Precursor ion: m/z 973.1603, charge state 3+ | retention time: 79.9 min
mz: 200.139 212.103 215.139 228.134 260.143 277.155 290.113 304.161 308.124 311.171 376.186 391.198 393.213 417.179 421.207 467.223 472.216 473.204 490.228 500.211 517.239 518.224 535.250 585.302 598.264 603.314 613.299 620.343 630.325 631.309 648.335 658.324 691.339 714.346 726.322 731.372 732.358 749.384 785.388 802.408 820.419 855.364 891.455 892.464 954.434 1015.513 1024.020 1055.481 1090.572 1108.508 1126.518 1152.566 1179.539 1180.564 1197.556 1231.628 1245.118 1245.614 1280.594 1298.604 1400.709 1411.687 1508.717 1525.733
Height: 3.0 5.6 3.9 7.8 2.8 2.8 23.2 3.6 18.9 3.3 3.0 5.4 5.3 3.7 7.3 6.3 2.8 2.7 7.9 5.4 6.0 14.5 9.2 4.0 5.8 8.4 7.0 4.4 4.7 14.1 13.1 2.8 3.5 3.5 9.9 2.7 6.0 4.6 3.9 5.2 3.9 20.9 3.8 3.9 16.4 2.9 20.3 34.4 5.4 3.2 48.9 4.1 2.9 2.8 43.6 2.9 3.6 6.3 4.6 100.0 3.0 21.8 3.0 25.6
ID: C[+71.0371]LEAAVVNPPAANGPVEIFNQVAETHR (unlikely, 25%)
Observed mass: 2916.459 Da
Annotated peaks: 260.143 is a_2; 417.179 is b_3; 613.299 is y_5; 630.325 is a_6; 658.324 is b_6; 891.455 is y_16²⁺; 1015.513 is y_19-NH3²⁺; 1024.020 is y_19²⁺

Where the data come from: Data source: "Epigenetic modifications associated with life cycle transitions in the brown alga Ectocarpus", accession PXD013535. This sample is of Ectocarpus siliculosus origin. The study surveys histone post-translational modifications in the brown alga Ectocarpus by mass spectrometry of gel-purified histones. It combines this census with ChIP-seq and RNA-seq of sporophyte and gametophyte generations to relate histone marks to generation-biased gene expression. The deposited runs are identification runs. Sample details: strain: Ec32; material: histones from isolated nuclei; extract: acid-extracted histones, SDS-PAGE gel band, protease digest. The proteins underwent trypsin digestion. Which instrument and fragmentation? Q Exactive HF-X and HCD.